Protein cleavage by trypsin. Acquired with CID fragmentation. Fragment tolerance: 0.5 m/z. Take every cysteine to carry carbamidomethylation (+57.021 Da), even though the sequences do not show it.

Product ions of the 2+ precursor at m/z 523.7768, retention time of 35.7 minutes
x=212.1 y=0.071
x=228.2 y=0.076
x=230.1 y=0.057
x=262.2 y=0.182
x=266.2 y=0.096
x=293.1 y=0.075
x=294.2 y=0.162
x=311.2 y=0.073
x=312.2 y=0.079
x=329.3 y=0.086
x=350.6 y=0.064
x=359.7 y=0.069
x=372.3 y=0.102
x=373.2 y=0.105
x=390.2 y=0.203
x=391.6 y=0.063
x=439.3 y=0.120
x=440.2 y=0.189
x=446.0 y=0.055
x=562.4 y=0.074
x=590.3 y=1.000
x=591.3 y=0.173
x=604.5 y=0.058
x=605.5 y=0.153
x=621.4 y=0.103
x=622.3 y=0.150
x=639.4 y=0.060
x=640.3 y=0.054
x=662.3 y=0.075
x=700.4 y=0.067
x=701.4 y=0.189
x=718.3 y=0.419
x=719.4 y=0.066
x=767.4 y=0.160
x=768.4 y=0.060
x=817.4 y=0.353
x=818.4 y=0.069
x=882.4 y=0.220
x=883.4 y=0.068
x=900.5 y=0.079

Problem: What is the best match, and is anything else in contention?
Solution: QTVQSLQDK (0.99)

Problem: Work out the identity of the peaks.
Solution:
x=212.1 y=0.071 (b2-H2O)
x=228.2 y=0.076 (unknown)
x=230.1 y=0.057 (b2)
x=262.2 y=0.182 (y2)
x=266.2 y=0.096 (unknown)
x=293.1 y=0.075 (unknown)
x=294.2 y=0.162 (unknown)
x=311.2 y=0.073 (b3-H2O)
x=312.2 y=0.079 (b3-NH3)
x=329.3 y=0.086 (b3)
x=350.6 y=0.064 (unknown)
x=359.7 y=0.069 (y6²⁺)
x=372.3 y=0.102 (y3-H2O)
x=373.2 y=0.105 (y3-NH3)
x=390.2 y=0.203 (y3)
x=391.6 y=0.063 (unknown)
x=439.3 y=0.120 (b4-H2O)
x=440.2 y=0.189 (b4-NH3)
x=446.0 y=0.055 (unknown)
x=562.4 y=0.074 (unknown)
x=590.3 y=1.000 (y5)
x=591.3 y=0.173 (y5 isotope)
x=604.5 y=0.058 (unknown)
x=605.5 y=0.153 (unknown)
x=621.4 y=0.103 (unknown)
x=622.3 y=0.150 (unknown)
x=639.4 y=0.060 (b6-H2O)
x=640.3 y=0.054 (unknown)
x=662.3 y=0.075 (unknown)
x=700.4 y=0.067 (y6-H2O)
x=701.4 y=0.189 (y6-NH3)
x=718.3 y=0.419 (y6)
x=719.4 y=0.066 (y6 isotope)
x=767.4 y=0.160 (b7-H2O)
x=768.4 y=0.060 (unknown)
x=817.4 y=0.353 (y7)
x=818.4 y=0.069 (y7 isotope)
x=882.4 y=0.220 (b8-H2O)
x=883.4 y=0.068 (unknown)
x=900.5 y=0.079 (unknown)

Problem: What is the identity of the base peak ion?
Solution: Ion y5 is the peak at m/z 590.3: the last 5 residues (SLQDK), charge 1+.

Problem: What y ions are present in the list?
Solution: y2, y3, y5, y6 and y7.